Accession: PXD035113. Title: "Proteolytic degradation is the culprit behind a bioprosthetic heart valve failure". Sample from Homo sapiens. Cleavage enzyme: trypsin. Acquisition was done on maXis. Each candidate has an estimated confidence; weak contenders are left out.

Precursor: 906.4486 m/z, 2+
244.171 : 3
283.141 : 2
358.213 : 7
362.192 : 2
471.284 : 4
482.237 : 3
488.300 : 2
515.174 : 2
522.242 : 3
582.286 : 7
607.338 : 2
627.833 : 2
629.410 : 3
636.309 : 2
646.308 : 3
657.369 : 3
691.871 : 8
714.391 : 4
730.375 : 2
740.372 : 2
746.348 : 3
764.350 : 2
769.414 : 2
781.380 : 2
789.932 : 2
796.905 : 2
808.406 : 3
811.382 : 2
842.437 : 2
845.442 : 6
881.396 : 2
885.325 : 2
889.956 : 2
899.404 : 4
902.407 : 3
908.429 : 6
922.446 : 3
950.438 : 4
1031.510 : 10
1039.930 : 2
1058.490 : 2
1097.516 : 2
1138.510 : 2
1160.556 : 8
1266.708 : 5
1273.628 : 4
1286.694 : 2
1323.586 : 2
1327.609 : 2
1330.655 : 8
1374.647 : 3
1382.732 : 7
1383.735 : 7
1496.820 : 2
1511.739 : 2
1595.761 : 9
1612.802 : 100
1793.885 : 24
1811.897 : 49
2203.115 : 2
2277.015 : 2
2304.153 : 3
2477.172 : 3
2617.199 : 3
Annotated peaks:
y(7): 657.369
y(8) +G: 714.391
y(9) +M: 845.442
y(10) +W: 1031.510
y(11) +E: 1160.556
y(12) +L: 1273.628
y(13) +G: 1330.655
y(16) +PGQ: 1612.802
b(5): 482.237
b(8) +GLE: 781.380
y(16)-NH3: 1595.761
b(6)-NH3: 522.242
b(8)-NH3: 764.350
b(9)-NH3: 950.438
b(11)-NH3: 1138.510
precursor: 1811.897
internal PGQ: 283.141
Sequence: QAPGQGLEWMGIINPSGG
ID confidence: moderate